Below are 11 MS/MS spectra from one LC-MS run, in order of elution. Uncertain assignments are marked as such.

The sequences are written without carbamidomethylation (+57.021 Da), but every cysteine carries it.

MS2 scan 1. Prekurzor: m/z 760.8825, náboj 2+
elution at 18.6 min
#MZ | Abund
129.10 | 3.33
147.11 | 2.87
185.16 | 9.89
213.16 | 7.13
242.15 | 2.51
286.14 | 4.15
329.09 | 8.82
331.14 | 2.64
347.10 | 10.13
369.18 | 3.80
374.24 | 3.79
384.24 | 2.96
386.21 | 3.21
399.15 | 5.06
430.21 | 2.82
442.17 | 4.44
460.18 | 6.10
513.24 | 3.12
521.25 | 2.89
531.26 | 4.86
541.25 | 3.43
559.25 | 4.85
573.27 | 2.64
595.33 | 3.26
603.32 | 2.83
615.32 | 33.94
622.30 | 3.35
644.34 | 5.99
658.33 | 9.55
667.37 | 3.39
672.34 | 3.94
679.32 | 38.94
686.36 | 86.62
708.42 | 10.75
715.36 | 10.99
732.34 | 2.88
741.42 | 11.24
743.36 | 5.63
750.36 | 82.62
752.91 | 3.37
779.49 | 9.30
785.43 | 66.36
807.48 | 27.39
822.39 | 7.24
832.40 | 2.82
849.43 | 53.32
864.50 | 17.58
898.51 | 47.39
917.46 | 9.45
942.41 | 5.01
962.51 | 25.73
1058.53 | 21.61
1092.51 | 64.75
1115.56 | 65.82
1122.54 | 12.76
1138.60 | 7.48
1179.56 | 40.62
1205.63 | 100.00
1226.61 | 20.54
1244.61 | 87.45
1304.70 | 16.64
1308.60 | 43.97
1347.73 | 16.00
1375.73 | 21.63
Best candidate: LVEGCLVAGTAM(+15.99)GAR
Confidence: high
PTMs: oxidation on M12
Theoretical neutral mass: 1519.7487 Da
Share of listed intensity explained: 65%
Bond coverage: 9 of 14
Peak annotations: y5 521.25, y6 622.30, y7 679.32, y8 750.36, y9 849.43, y10 962.51, y11 1122.54, y12 1179.56, y13 1308.60, b2 213.16, b5 559.25, b6 672.34, y4-CH4SO 386.21, y7-CH4SO 615.32, y8-CH4SO 686.36, y8-H2O 732.34, y9-CH4SO 785.43, y9-NH3 832.40, y10-CH4SO 898.51, y11-CH4SO 1058.53, y12-CH4SO 1115.56, y13-CH4SO 1244.61, b5-H2O 541.25, a2 185.16, a5 531.26, int(VEG) 286.14, int(EGC-H2O) 329.09, int(GCL) 331.14, int(EGC) 347.10, int(GCLV) 430.21, int(EGCL) 460.18
Likely co-fragmented peptide: NRIPGGIVGPEDVAK (2+), giving y1 147.11, b3 384.24, b6 595.33, b7 708.42, y7 715.36, b8 807.48, b9 864.50, b12 1205.63, b13 1304.70, b14 1375.73

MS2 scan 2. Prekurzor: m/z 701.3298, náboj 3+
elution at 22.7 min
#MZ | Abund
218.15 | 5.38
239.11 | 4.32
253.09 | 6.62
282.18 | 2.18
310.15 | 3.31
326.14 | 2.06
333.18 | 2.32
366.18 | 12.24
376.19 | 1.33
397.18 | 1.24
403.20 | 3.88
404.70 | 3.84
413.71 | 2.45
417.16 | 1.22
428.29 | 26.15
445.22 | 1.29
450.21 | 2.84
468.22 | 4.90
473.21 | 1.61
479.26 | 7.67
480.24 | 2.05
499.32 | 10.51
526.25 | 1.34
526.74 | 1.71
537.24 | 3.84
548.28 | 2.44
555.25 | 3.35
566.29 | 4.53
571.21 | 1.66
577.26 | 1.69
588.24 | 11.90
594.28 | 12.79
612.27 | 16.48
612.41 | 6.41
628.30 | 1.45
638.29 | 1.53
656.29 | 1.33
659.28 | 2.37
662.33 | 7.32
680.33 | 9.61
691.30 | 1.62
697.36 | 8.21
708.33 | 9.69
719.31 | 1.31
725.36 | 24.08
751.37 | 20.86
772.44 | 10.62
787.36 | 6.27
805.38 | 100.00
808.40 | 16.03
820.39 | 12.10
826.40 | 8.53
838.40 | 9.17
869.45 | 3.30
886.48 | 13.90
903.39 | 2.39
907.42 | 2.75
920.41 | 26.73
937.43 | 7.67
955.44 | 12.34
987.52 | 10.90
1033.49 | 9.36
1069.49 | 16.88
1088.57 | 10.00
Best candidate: THASASGLTENLDPNNFDAK
Confidence: high
PTMs: none
Theoretical neutral mass: 2100.9712 Da
Share of listed intensity explained: 60%
Bond coverage: 16 of 19
Peak annotations: y2 218.15, y3 333.18, y4 480.24, y6 708.33, y7 805.38, y7^2 403.20, y8 920.41, y9 1033.49, b2 239.11, b3 310.15, b4 397.18, b5 468.22, b6 555.25, b7 612.27, b8 725.36, b9 826.40, b9^2 413.71, b10 955.44, b11 1069.49, y5-NH3 577.26, y6-NH3 691.30, y7-H2O 787.36, y8-NH3 903.39, b5-H2O 450.21, b6-H2O 537.24, b9-H2O 808.40, b9-H2O^2 404.70, b10-H2O 937.43, a8 697.36, int(PNN) 326.14, int(PNNF) 473.21, int(PNNFD) 588.24, int(PNNFDA) 659.28

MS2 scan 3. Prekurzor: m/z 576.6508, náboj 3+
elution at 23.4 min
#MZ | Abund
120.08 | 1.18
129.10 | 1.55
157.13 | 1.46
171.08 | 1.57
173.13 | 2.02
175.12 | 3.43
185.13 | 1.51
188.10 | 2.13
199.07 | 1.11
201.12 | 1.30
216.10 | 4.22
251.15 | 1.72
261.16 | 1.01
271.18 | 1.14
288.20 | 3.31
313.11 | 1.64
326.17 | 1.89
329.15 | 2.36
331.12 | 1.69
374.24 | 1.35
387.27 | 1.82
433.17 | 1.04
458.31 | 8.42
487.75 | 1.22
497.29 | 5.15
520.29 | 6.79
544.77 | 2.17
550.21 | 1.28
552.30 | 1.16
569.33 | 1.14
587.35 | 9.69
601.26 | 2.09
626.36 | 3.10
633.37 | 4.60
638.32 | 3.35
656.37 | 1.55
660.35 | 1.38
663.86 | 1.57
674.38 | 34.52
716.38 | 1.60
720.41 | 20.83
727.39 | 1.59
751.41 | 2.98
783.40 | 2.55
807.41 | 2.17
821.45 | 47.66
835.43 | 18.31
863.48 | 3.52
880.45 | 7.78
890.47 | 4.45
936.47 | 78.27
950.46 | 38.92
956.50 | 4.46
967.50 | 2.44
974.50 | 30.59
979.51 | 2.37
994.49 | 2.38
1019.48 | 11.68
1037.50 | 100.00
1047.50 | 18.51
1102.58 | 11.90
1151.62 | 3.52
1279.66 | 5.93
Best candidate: LAAEQIKPCTLELGGK
Confidence: fairly high
PTMs: only the fixed ones
Theoretical neutral mass: 1726.9288 Da
Share of listed intensity explained: 11%
Bond coverage: 5 of 15
Peak annotations: y3 261.16, y4 374.24, y9 974.50, y9^2 487.75, y10 1102.58, b2 185.13, y1-H2O 129.10, y9-H2O 956.50, y12-NH3^2 663.86, b9-NH3 994.49, a2 157.13

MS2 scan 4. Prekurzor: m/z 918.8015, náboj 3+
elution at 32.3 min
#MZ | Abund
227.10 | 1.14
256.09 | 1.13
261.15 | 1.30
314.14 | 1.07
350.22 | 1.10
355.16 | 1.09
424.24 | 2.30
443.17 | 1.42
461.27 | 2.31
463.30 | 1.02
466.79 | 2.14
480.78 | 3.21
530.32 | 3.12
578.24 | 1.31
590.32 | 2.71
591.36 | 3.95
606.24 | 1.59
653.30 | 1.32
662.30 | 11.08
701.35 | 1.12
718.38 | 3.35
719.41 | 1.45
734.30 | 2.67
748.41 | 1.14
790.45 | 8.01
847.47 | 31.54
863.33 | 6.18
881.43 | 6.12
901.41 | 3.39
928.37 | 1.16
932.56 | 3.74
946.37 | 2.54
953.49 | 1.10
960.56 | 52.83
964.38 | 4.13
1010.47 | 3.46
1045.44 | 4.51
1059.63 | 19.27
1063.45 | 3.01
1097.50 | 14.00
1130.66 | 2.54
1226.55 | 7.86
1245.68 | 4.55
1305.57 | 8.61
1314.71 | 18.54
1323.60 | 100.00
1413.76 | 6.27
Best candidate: VIHLQAGAGIVADSVPESEYQETVNK
Confidence: high
PTMs: none
Theoretical neutral mass: 2753.3872 Da
Share of listed intensity explained: 88%
Bond coverage: 19 of 25
Peak annotations: y2 261.15, y4 461.27, y5 590.32, y6 718.38, y7 881.43, y8 1010.47, y9 1097.50, y10 1226.55, y11 1323.60, y11^2 662.30, b3 350.22, b4 463.30, b5 591.36, b7 719.41, b8 790.45, b9 847.47, b9^2 424.24, b10 960.56, b10^2 480.78, b11 1059.63, b11^2 530.32, b12 1130.66, b13 1245.68, y6-NH3 701.35, y11-H2O^2 653.30, b14-H2O 1314.71, b15-H2O 1413.76, a10 932.56, int(PE) 227.10, int(PESE) 443.17, int(PESEY) 606.24, int(PESEYQ) 734.30

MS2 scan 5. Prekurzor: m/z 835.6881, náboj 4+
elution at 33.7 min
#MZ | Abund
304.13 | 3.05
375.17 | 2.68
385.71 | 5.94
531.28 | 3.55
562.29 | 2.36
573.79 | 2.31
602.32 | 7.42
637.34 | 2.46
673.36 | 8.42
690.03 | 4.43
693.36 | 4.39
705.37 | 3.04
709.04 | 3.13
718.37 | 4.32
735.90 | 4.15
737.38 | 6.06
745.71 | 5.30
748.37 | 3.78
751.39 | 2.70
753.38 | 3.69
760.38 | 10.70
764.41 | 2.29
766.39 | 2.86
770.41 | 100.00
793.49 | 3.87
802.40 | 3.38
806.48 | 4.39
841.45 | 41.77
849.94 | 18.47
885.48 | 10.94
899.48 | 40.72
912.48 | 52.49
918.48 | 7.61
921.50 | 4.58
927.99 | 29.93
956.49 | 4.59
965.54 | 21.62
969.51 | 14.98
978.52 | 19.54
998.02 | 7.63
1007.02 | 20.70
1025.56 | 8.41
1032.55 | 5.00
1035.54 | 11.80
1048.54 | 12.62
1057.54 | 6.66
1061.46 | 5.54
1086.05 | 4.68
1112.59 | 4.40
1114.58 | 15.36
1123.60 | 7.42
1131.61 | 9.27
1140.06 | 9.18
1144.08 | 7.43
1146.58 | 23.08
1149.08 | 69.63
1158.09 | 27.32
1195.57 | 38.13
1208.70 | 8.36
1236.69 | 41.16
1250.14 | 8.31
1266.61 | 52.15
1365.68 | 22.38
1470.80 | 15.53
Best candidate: DVVRPLIGDGTLPHGGGGVGTGTGGSLAAPAAGEIGR
Confidence: high
PTMs: none
Theoretical neutral mass: 3338.7331 Da
Share of listed intensity explained: 69%
Bond coverage: 20 of 36
Peak annotations: y5 531.28, y6 602.32, y7 673.36, y8 770.41, y8^2 385.71, y9 841.45, y10 912.48, y11 1025.56, b7 793.49, b9 965.54, b11 1123.60, b12 1236.69, b14 1470.80, b14^2 735.90, b15^2 764.41, b18^2 849.94, b19^2 899.48, b20^2 927.99, b21^2 978.52, b22^2 1007.02, b23^2 1057.54, b23^3 705.37, b25^2 1114.58, b26^2 1158.09, b28^2 1250.14, y8-NH3 753.38, b21-H2O^2 969.51, b22-H2O^2 998.02, b23-H2O^2 1048.54, b26-H2O^2 1149.08, a12 1208.70

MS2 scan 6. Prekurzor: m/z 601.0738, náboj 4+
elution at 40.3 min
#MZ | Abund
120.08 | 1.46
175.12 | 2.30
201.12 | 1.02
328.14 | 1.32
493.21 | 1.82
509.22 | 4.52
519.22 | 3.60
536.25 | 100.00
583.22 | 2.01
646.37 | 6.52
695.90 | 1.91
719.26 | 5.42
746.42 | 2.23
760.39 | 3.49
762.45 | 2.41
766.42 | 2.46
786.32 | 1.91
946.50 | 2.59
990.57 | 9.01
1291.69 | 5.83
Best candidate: FGTQIFSETVTTVDLSKRPFK
Confidence: low
Peak annotations: y8 990.57, y11^2 646.37, y12^2 695.90, y13^2 746.42, Imm-F 120.08

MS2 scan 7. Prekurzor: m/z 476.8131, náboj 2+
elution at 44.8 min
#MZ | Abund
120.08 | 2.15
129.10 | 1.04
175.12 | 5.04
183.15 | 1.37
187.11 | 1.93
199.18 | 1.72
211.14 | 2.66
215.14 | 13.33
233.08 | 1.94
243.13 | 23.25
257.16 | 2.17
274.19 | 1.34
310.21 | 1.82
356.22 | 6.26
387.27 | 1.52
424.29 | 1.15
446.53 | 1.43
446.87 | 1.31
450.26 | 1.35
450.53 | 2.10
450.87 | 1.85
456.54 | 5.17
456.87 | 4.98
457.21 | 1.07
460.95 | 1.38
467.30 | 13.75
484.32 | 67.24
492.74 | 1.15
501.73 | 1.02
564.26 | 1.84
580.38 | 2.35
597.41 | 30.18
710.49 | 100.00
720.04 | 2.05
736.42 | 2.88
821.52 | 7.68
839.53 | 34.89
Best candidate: LELLPLVR
Confidence: high
PTMs: none
Theoretical neutral mass: 951.6117 Da
Share of listed intensity explained: 89%
Bond coverage: 7 of 7
Peak annotations: y1 175.12, y2 274.19, y3 387.27, y4 484.32, y5 597.41, y6 710.49, y7 839.53, b2 243.13, b3 356.22, y2-NH3 257.16, y4-NH3 467.30, y5-NH3 580.38, y7-H2O 821.52, a2 215.14, int(LP-CO) 183.15, int(LP) 211.14, int(PLV) 310.21

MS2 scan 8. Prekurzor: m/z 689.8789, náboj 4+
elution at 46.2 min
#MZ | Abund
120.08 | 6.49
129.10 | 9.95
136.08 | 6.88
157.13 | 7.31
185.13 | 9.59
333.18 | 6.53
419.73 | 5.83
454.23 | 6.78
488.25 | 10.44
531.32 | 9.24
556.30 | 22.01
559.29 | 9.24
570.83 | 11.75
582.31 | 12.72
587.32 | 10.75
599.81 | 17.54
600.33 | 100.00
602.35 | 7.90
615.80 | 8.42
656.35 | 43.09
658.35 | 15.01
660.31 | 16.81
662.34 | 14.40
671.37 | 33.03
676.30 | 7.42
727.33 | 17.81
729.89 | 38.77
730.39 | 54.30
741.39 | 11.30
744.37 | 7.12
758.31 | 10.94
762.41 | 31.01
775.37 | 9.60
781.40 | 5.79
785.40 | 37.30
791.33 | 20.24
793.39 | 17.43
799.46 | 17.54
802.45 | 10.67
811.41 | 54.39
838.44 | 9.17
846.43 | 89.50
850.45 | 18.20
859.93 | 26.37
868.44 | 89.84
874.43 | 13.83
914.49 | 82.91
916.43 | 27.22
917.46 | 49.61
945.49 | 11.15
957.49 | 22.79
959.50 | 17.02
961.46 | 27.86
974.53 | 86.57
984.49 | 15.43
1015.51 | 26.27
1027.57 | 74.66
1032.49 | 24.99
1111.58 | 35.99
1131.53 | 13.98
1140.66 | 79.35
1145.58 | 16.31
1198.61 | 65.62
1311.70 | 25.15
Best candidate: LAVGMPFKDVATSDAILLDKAPGIADK
Confidence: fairly high
PTMs: none
Theoretical neutral mass: 2755.4830 Da
Share of listed intensity explained: 35%
Bond coverage: 10 of 26
Peak annotations: y3 333.18, y6 600.33, y7 671.37, y8 799.46, y9 914.49, y10 1027.57, y11 1140.66, y11^2 570.83, y22^3 762.41, b2 185.13, b9 959.50, y1-H2O 129.10, y6-H2O 582.31, b11-H2O 1111.58, b11-H2O^2 556.30, a2 157.13, int(PGIAD) 454.23, int(PFKD) 488.25, int(PFKDV) 587.32, int(PFKDVA) 658.35, Imm-F 120.08
Likely co-fragmented peptide: LKDVEAEMVNYFLSHKDEASVGLR (4+), giving y5 531.32, b7 785.40, y8 846.43, y9 974.53, b9 1015.51, y11 1198.61, y12 1311.70

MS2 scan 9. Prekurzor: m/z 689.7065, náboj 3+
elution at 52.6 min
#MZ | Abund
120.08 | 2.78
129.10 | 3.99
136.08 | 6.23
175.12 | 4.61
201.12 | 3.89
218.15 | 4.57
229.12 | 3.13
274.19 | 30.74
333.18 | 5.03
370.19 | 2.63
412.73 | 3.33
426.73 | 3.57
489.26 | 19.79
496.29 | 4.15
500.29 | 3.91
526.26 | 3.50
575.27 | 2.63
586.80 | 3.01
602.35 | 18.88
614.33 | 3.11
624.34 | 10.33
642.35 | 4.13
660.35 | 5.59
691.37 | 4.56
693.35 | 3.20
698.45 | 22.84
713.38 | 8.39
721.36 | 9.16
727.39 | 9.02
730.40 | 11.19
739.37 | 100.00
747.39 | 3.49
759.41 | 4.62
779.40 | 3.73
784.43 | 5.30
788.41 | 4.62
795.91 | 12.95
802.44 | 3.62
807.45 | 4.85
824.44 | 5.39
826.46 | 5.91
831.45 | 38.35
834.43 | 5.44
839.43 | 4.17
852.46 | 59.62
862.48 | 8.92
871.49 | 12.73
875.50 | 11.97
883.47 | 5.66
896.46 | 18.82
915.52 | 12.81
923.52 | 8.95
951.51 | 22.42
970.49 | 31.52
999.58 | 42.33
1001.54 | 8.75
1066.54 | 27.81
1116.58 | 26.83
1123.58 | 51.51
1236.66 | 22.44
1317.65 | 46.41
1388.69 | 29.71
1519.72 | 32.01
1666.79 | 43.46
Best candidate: ERPIQDLVDGLTQLGVDAK
Confidence: high
PTMs: none
Theoretical neutral mass: 2066.1008 Da
Share of listed intensity explained: 50%
Bond coverage: 13 of 18
Peak annotations: y2 218.15, y3 333.18, y5 489.26, y6 602.35, y7 730.40, y8 831.45, y11 1116.58, b4 496.29, b5 624.34, b6 739.37, b6^2 370.19, b7 852.46, b7^2 426.73, b8 951.51, b9 1066.54, b10 1123.58, b11 1236.66, y1-H2O 129.10, y2-NH3 201.12, y7-NH3 713.38, b6-H2O 721.36, b7-H2O 834.43, b12-H2O^2 660.35, a8 923.52, int(DL) 229.12

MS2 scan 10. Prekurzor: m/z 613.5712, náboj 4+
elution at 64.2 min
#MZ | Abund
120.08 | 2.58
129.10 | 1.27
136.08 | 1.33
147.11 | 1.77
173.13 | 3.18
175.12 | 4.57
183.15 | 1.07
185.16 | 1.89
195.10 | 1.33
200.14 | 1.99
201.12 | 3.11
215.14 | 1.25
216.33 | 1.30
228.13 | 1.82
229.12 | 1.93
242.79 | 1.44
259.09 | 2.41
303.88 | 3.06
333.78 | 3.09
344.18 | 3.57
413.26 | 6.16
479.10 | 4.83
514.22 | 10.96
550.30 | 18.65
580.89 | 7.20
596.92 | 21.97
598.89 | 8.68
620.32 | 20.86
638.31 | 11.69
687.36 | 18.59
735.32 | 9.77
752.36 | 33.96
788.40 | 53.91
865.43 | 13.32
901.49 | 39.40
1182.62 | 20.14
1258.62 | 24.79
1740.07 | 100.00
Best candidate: NLSHSVNIQSLEEVITHFLDR
Confidence: fairly high
PTMs: none
Theoretical neutral mass: 2450.2554 Da
Share of listed intensity explained: 50%
Bond coverage: 8 of 20
Peak annotations: y1 175.12, y4 550.30, y5 687.36, y5^2 344.18, y6 788.40, y7 901.49, y10 1258.62, b2 228.13, b7 752.36, b6-H2O 620.32, a2 200.14, int(LS-CO) 173.13, int(LS) 201.12, int(IT) 215.14, int(EV) 229.12, int(EE) 259.09, Imm-F 120.08

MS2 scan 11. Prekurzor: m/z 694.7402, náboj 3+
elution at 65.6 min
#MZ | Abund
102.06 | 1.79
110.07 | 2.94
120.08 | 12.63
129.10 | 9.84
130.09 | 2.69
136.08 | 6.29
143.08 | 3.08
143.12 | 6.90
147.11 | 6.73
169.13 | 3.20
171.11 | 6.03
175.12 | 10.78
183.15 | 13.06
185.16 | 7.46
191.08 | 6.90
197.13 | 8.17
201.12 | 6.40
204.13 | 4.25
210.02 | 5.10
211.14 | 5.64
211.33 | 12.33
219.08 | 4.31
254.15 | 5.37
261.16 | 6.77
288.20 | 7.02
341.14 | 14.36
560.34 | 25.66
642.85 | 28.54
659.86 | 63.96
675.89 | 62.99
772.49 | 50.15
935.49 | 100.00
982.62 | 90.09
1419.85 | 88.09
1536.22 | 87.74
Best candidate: GLLDLEGTSLTPILVSLVNK
Confidence: fairly high
PTMs: none
Theoretical neutral mass: 2081.1984 Da
Share of listed intensity explained: 27%
Bond coverage: 6 of 19
Peak annotations: y1 147.11, y2 261.16, y5 560.34, y7 772.49, y9 982.62, b2 171.11, y1-H2O 129.10, y1-NH3 130.09, a2 143.12, Imm-E 102.06

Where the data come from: This one is from Polytomella sp. SAG 198.80. The study asks which metabolic pathways let the non-photosynthetic green alga Polytomella sp. assimilate butyrate, a volatile fatty acid found in dark fermentation effluents. Cells were grown on acetate or butyrate at 1 gC/L, sampled in exponential phase and compared by label-free quantitative proteomics, with three biological replicates per carbon source. Experimental condition: strain: SAG 198.80; material: cells; medium: HBP medium with butyrate (1 gC/L); time: exponential growth phase. Protein cleavage by trypsin. These spectra were measured on Q Exactive HF.